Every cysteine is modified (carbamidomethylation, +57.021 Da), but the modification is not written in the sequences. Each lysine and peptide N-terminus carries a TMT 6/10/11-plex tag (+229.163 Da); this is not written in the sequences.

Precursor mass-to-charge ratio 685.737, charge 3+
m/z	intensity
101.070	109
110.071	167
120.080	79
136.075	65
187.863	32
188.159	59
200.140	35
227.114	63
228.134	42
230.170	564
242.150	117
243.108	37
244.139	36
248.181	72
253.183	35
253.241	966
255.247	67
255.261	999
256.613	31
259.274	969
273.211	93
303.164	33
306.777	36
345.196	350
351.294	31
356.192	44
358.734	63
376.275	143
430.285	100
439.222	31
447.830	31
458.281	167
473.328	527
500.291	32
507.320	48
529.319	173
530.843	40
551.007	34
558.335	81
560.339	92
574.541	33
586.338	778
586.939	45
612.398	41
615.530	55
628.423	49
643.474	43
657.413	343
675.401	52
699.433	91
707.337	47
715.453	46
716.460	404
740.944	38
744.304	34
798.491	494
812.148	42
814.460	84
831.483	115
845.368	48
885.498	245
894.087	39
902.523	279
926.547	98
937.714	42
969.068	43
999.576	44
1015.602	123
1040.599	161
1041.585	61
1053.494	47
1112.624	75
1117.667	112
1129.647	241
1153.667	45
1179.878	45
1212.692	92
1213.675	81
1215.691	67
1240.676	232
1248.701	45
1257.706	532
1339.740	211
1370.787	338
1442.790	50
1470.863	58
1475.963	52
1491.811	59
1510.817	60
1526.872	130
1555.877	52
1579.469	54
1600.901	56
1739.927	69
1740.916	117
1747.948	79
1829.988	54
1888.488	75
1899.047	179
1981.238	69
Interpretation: DLAGVIQNIADSRPK
Estimated probability: 99%
Formula: C84[13C]8H157N23[15N]2O27
Calculated monoisotopic mass: 2054.1890 Da
Matched intensity: 51%
Backbone bonds with an ion: 13 of 14
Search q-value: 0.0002
Interpreted peaks: 376.28 [y1], 473.33 [y2], 716.46 [y4], 358.73 [y4++], 831.48 [y5], 902.52 [y6], 1015.60 [y7], 1129.65 [y8], 1257.71 [y9], 1370.79 [y10], 1526.87 [y12], 345.20 [b1], 458.28 [b2], 529.32 [b3], 586.34 [b4], 798.49 [b6], 926.55 [b7], 1040.60 [b8], 1153.67 [b9], 1339.74 [b11], 612.40 [y3-NH3], 699.43 [y4-NH3], 814.46 [y5-NH3], 885.50 [y6-NH3], 1112.62 [y8-NH3], 1240.68 [y9-NH3], 430.29 [a2], 200.14 [int(NI-CO)], 228.13 [int(NI)], 242.15 [int(IQ)], 243.11 [int(QN)], 244.14 [int(SR)], 356.19 [int(IQN)], 101.07 [Imm-Q], 230.17 [whole tag]

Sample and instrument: Source species: Mytilus galloprovincialis. Conditions of this sample: run type: fraction series; material: gills; mixed conditions: control, solvent control (acetone) and TDCPP 10 µg/L at 7 and 28 days; extract: high pH reversed-phase peptide fraction; fraction: fraction 7. Cleavage enzyme: trypsin. Note that the instrument was LTQ Orbitrap Elite.